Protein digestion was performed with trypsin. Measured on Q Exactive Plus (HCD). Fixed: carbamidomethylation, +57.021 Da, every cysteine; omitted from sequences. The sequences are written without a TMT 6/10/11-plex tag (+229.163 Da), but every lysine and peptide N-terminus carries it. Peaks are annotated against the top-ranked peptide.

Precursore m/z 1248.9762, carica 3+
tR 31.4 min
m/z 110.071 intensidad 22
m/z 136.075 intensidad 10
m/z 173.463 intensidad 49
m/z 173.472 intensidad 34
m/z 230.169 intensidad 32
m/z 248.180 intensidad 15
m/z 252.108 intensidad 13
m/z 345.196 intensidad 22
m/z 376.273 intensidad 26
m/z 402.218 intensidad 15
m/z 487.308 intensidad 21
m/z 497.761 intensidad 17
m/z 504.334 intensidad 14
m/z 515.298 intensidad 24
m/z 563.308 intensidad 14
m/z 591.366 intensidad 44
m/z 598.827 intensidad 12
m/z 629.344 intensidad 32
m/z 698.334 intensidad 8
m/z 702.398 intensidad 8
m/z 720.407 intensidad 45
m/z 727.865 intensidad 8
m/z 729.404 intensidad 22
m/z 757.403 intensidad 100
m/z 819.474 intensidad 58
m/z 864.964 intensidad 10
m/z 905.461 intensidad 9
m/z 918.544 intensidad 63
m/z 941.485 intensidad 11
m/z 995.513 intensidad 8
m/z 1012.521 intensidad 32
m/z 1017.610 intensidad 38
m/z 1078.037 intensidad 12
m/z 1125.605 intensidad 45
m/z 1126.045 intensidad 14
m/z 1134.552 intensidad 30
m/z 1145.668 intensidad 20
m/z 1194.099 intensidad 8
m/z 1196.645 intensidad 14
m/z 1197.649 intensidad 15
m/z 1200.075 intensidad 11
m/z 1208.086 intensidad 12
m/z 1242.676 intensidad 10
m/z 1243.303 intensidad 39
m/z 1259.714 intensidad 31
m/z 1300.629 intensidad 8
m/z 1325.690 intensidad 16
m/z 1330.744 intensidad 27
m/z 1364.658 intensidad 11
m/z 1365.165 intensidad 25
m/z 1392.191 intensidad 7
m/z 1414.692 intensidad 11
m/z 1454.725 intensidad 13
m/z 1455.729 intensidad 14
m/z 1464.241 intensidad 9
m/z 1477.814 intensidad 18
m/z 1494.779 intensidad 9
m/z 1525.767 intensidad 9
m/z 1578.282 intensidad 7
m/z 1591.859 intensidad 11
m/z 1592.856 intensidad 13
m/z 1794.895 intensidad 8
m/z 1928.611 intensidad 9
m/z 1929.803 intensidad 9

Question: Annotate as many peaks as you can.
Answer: {"376.273": "y1", "504.334": "y2", "591.366": "y3", "720.407": "y4", "819.474": "y5", "918.544": "y6", "1017.610": "y7", "1145.668": "y8", "1259.714": "y9", "1330.744": "y10", "1477.814": "y11", "1591.859": "y12", "864.964": "y13^2+", "345.196": "b1", "402.218": "b2", "515.298": "b3", "629.344": "b4", "757.403": "b5", "941.485": "b7", "1012.521": "b8", "1125.605": "b9", "1196.645": "b10", "1325.690": "b11", "1454.725": "b12", "1525.767": "b13", "1134.552": "b19^2+", "1208.086": "b20^2+", "1300.629": "b22^2+", "1364.658": "b23^2+", "702.398": "y4-H2O", "1242.676": "y9-NH3", "1126.045": "b19-NH3^2+", "487.308": "a3", "729.404": "a5", "1243.303": "precursor-NH3^3+", "252.108": "internal NH", "110.071": "immonium H", "136.075": "immonium Y", "230.169": "cleaved tag", "1197.649": "b10 isotope", "1365.165": "b23^2+ isotope", "1455.729": "b12 isotope", "1592.856": "y12 isotope"}

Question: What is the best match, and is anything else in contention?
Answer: DGINQPSALAEEATYINHNFANQVVVESQK
Match probability: 99%

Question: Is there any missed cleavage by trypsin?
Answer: No.

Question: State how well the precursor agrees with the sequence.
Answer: Expected m/z 1248.9793; deviation -2.5 ppm.